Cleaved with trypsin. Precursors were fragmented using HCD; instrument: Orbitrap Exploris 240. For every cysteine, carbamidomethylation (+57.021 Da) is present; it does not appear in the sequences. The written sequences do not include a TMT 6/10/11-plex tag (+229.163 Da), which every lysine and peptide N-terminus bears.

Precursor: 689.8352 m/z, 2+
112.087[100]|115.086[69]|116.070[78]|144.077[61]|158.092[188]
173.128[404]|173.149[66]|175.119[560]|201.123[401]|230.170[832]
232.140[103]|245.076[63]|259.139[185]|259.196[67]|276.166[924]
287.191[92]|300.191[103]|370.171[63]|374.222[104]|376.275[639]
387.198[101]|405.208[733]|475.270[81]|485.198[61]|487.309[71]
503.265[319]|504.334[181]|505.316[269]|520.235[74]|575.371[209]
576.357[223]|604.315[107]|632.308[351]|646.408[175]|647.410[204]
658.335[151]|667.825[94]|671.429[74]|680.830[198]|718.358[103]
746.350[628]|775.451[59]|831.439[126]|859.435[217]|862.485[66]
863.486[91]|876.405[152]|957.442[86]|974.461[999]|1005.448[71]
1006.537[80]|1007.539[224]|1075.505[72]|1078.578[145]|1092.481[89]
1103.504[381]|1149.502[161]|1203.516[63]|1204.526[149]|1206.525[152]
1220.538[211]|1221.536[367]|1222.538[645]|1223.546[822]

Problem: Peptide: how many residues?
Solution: 10 residues long.

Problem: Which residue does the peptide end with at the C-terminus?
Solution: Residue: arginine (R).

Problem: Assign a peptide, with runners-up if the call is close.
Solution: GSEENLDETR
Reliability: 0.99

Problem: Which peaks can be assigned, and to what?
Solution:
112.087  imm. R-NH3
158.092  y1-NH3
175.119  y1
230.170  tag ion
245.076  internal DE
259.139  y2-NH3
259.196  a1
276.166  y2
287.191  b1
374.222  b2
387.198  y3-H2O
405.208  y3
475.270  a3
503.265  b3
520.235  y4
604.315  a4
632.308  b4
680.830  precursor-H2O^2
718.358  a5
746.350  b5
831.439  a6
859.435  b6
876.405  y7
957.442  b7-NH3
974.461  b7
1005.448  y8
1075.505  a8
1092.481  y9
1103.504  b8

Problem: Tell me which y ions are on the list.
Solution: y1, y2, y3, y4, y7, y8 and y9.

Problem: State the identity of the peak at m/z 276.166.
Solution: m/z 276.166: y2, the last 2 residues (TR), charge 1+.

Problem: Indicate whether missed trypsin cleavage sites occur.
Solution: It has none.